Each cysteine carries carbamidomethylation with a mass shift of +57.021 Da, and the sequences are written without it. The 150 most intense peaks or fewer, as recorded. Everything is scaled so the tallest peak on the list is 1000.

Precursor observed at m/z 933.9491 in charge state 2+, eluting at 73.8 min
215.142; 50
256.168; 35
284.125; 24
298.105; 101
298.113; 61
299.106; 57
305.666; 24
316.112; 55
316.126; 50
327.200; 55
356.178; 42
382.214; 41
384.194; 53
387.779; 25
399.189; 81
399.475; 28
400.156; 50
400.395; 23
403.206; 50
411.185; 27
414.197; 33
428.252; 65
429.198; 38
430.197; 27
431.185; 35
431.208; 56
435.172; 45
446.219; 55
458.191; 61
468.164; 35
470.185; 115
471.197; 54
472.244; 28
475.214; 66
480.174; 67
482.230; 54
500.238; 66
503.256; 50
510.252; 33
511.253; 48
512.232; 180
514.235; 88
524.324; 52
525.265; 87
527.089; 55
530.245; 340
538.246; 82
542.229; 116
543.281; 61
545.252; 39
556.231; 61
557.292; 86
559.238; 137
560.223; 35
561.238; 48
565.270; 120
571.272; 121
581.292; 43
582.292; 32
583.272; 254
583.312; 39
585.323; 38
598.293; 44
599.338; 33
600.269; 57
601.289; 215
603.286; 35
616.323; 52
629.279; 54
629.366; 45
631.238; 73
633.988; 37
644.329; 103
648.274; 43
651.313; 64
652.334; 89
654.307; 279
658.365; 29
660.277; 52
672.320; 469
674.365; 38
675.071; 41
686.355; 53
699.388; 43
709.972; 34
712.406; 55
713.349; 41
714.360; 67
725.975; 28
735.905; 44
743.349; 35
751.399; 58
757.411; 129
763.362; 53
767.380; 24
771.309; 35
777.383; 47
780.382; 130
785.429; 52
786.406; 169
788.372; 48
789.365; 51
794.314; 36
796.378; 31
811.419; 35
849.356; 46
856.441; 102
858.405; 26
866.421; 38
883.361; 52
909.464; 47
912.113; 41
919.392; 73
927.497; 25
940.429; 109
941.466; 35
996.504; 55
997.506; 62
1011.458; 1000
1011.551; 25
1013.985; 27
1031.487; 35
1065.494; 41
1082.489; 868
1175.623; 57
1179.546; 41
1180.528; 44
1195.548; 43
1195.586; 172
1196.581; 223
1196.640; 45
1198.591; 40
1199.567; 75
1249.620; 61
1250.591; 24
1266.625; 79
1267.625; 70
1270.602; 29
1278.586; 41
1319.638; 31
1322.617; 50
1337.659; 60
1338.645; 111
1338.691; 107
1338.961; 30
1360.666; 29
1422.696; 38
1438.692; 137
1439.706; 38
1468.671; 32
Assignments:
y9 1011.458
y10 1082.489
b7 672.320
b5 530.245
b7-H2O 654.307
b6-H2O 583.272
y11+i 1196.581
b6 601.289
b5-H2O 512.232
y11 1195.586
y14 1438.692
y7 780.382
y8 940.429
a7 644.329
b9 856.441
b3-H2O 298.105
y6 652.334
y12 1266.625
y12+i 1267.625
y13 1337.659
b3 316.112
internal AALA 327.200
y7-NH3 763.362
b10-H2O 909.464
y11²⁺ 598.293
y5 581.292
b4 429.198
y14+i 1439.706
y4 510.252
y5+i 582.292
b15-H2O 1468.671
y13-H2O 1319.638
b4-H2O 411.185
b10 927.497
b8-H2O 767.380
Hits:
  EADITAALAACQAAESFK (prob. 0.99)
Modifications: only the fixed ones; Calculated monoisotopic mass: 1865.8829 Da; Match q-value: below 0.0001; Observed mass: 1865.884 Da; Residues the ladder does not order: E1-D3, E15-K18

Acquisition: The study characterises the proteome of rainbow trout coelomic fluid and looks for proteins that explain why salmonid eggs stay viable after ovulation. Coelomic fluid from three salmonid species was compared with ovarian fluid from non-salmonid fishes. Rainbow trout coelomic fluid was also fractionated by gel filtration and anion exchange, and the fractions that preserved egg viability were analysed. Digestion: trypsin. Data acquired on timsTOF Pro.